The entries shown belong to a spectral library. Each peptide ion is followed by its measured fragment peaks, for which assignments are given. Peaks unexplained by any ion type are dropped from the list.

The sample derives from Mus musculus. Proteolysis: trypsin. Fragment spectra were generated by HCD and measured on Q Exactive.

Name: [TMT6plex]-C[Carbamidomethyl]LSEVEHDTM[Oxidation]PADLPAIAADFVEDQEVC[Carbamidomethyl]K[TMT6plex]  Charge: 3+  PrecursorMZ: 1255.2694
110.072 63 imm(H)
120.081 19 imm(F)
141.102 24 int(PA-28)
169.097 52 int(PA)
230.170 65 intact tag
253.093 21 int(HD)
258.109 9 int(QE)
282.181 22 int(LPA)
284.124 60 int(PAD)
353.219 14 int(PAIA)
362.206 16 a1
364.122 9 int(EHD-18)
376.276 56 y1
382.136 8 int(EHD)
390.201 32 b1
397.208 17 int(PADL)
503.285 20 b2
536.307 73 y2
539.282 13 int(PAIAAD)
542.769 26 b7^2
590.318 19 b3
600.282 76 b8^2
635.375 42 y3
641.801 49 b9-18^2
650.806 48 b9^2
691.365 12 a4
715.318 38 b10-18^2
719.359 68 b4
724.323 49 b10^2
764.416 15 y4
818.429 53 b5
865.883 38 b13^2
875.449 19 y5-17
892.475 29 y5
919.474 10 a6
947.470 100 b6
1007.501 18 y6
1084.532 19 b7
1136.547 23 y7
1199.558 17 b8
1235.610 8 y8
1300.599 9 b9
1382.685 11 y9
Estimated probability: 0.98

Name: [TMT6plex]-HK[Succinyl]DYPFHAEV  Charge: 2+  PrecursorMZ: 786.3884
110.072 100 imm(H)
136.076 5 imm(Y)
181.109 6 int(HA-28)
201.088 4 int(AE)
209.104 15 int(HA)
230.171 22 intact tag
285.135 3 int(FH)
339.234 4 a1
367.230 10 b1
382.188 3 int(PFH)
437.219 9 y4-18
455.226 3 y4
485.746 8 b5^2
595.341 4 b2
627.809 3 b7^2
710.368 31 b3
845.438 4 a4
873.431 19 b4
970.485 3 b5
1089.558 7 a6
1117.553 13 b6
Estimated probability: 0.90